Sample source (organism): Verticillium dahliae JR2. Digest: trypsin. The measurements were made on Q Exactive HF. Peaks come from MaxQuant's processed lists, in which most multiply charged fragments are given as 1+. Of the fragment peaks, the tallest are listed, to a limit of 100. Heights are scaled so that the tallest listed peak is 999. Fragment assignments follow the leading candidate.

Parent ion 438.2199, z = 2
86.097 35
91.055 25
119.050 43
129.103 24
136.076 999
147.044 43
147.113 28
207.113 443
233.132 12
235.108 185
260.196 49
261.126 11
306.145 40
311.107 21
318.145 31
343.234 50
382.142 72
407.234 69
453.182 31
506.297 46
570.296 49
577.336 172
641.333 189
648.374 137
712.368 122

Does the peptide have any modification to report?
Affirmative: oxidation on M5.

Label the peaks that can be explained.
86.097 (Imm-L/I), 129.103 (y1-18), 136.076 (Imm-Y), 147.113 (y1), 207.113 (a2), 233.132 (int(M(+15.99)L-28)), 235.108 (b2), 260.196 (y2), 261.126 (int(M(+15.99)L)), 306.145 (b3), 311.107 (int(YM(+15.99))), 343.234 (y3-64), 382.142 (int(AYM(+15.99))), 407.234 (y3), 453.182 (int(AAYM(+15.99))), 506.297 (y4-64), 570.296 (y4), 577.336 (y5-64), 641.333 (y5), 648.374 (y6-64), 712.368 (y6)

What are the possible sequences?
1) YAAYM(+15.99)LK	secure, 99%

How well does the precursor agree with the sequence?
Against the calculated m/z of 438.2202, the error is -0.7 ppm.

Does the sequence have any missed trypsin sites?
No missed cleavages.

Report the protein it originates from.
Glyceraldehyde-3-phosphate dehydrogenase (BJF96_g223, A0A2J8EG89), residues 42 to 48 (not unique: other genes encoding it, 7).